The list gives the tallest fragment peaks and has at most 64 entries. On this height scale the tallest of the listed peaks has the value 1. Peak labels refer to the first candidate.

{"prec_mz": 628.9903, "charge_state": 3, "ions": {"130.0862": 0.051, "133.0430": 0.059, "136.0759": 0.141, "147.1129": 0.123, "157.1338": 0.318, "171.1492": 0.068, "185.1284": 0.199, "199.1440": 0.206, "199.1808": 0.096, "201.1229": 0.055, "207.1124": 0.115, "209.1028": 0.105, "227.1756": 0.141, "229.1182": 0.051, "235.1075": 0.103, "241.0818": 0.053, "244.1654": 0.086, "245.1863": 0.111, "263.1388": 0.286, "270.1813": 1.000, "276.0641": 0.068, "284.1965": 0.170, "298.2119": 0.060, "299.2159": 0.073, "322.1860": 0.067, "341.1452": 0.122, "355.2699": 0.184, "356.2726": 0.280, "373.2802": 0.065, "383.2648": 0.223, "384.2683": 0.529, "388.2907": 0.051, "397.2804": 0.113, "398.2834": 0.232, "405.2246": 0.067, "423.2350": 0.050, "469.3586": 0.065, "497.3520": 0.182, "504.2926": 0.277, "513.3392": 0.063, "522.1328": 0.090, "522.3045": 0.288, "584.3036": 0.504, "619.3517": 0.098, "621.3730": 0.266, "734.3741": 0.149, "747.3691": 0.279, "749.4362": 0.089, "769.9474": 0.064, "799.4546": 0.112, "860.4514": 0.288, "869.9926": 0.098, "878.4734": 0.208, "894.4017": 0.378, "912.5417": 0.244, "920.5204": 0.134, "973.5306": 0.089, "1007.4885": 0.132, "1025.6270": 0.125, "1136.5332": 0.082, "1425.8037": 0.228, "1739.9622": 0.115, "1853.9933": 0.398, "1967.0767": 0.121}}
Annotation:
y1 147.1129
y3 373.2802
y5 619.3517
y6 734.3741
y7 894.4017
y8 1007.4885
y9 1136.5332
b2 209.1028
b3 322.1860
b4 423.2350
b5 522.3045
b6 621.3730
b7 749.4362
b8 878.4734
y1-NH3 130.0862
y3-H2O 355.2699
b4-H2O 405.2246
b5-H2O 504.2926
C(cam)DMD internal 522.1328
C(cam) immonium 133.0430
Best hit: AHLTVVQELC(cam)DMDLLK
Conf.: 99%
Next best: nothing close
Theoretical neutral mass: 1883.9485 Da
Mass error: +0.3 ppm
Explained intensity: 26%
Bonds covered: 12 of 15
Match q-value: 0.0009
Source protein: Vitellogenin (NEMVEDRAFT_v1g205229, A7S177)
Residues: 490-505
Termini: one end was not made by the enzyme
Residues the ladder does not order: A1-H2, M12-D13

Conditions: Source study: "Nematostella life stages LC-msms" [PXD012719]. Sample from Nematostella vectensis. The peptides come from proteins digested with trypsin. Instrument for these spectra: Q Exactive. The software merged each recognised isotope cluster into one peak at charge 1.